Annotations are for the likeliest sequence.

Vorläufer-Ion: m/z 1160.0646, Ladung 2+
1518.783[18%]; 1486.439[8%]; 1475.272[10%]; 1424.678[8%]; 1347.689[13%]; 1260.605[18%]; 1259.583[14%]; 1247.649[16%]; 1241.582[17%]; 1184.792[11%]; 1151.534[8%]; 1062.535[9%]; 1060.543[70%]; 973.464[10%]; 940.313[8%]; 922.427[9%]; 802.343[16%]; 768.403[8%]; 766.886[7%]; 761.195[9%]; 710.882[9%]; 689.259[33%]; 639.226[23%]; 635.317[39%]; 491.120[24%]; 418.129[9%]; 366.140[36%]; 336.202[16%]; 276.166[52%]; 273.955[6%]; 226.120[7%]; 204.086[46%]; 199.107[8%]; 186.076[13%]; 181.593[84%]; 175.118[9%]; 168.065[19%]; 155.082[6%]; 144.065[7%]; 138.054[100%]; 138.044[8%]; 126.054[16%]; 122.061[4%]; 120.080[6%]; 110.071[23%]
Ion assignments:
110.071 immonium H
120.080 immonium F
175.118 y1
276.166 y2
336.202 b3
491.120 int(HC(+47.98)SD)
635.317 y5
689.259 b6
802.343 b7
1060.543 y9
1151.534 precursor-NH3 2+
1241.582 b12-H2O
1259.583 b12
1347.689 y12
Top hit: VVHC(+47.98)SDLGLTSVPTNIPFDTR
Conf.: 0.40

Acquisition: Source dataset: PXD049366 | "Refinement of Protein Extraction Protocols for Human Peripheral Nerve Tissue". Organism of origin: Homo sapiens. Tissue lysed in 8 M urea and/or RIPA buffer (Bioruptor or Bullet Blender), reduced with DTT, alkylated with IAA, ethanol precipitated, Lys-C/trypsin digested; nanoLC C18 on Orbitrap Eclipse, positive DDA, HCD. Experimental condition: material: sural nerve tissue, fresh frozen; extract: RIPA buffer then 8 M urea, Bullet Blender; dose: 4700 µg tissue. The enzyme used for digestion was trypsin. For these measurements the instrument was Orbitrap Eclipse and fragmentation was done by HCD.